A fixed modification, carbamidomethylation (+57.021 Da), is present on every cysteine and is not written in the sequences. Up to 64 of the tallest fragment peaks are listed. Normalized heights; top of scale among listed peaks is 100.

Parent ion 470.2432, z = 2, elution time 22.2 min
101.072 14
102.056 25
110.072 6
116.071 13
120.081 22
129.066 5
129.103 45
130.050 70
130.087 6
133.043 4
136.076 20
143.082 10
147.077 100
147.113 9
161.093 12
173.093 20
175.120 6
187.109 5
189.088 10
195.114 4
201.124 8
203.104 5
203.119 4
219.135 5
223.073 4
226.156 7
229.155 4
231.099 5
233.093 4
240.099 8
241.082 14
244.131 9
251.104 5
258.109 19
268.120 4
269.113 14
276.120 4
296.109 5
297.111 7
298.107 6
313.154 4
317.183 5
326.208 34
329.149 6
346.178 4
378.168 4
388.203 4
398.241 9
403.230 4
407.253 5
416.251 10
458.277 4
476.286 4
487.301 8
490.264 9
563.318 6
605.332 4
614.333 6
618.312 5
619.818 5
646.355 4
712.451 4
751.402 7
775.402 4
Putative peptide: STKVFTEQ [confident, 99%]
Chemical formula: C41H66N10O15
Precursor mass error: +1.0 ppm
Share of listed intensity explained: 49%
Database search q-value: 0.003
Measured neutral mass: 938.472 Da
Order not fixed by the main ion series: S1-T2
Annotated peaks: Imm-Q = 101.072; Imm-E = 102.056; Imm-F = 120.081; y1-H2O = 129.066; y1-NH3 = 130.050; y1 = 147.077; a2 = 161.093; b2 = 189.088; int(TE-CO) = 203.104; int(TE) = 231.099; y2-H2O = 258.109; y2 = 276.120; b3 = 317.183; int(FTE) = 378.168; b7-H2O++ = 388.203; b4-H2O = 398.241; b4 = 416.251; int(TKVF) = 476.286; b5 = 563.318; b6-H2O = 646.355; y6 = 751.402; b7-H2O = 775.402

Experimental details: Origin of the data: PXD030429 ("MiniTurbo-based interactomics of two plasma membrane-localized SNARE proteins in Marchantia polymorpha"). The sample was obtained from Marchantia polymorpha. The peptides come from proteins digested with trypsin. The instrument was Q Exactive, and the fragmentation method was HCD.